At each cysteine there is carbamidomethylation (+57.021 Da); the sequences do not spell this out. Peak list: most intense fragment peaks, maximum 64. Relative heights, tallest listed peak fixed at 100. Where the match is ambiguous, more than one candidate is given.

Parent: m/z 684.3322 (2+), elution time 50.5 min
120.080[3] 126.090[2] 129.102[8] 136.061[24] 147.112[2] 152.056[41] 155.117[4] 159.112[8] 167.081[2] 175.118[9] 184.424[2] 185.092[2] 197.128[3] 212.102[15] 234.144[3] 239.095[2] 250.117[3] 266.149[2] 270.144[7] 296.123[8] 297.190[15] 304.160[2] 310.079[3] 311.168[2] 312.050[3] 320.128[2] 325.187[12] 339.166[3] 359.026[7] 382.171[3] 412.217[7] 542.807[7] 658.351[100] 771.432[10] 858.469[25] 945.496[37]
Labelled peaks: 167.081: internal-PS-H2O; 175.118: y1; 185.092: internal-PS; 212.102: b3-H3PO4; 304.160: y2; 310.079: b3; 325.187: b4-H3PO4; 412.217: b5-H3PO4; 658.351: y6; 771.432: y7; 858.469: y8; 945.496: y9
Putative peptide: AAS[Phospho]LSSIPSGIER
Confidence: 99%
Chemical formula: C54H95N16O23P
Theoretical neutral mass: 1366.6494 Da
Error: +0.4 ppm
Matched intensity: 58%
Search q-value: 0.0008
From protein: Isoform 8 of Dystonin (DST, Q03001-13)
Neutral mass: 1366.650 Da

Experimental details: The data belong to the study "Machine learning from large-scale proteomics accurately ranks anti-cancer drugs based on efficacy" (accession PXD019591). The biological source of the sample is Homo sapiens. Conditions of this sample: material: cancer cell line. Enzyme used for proteolysis: trypsin. What were the spectra measured on? Q Exactive Plus.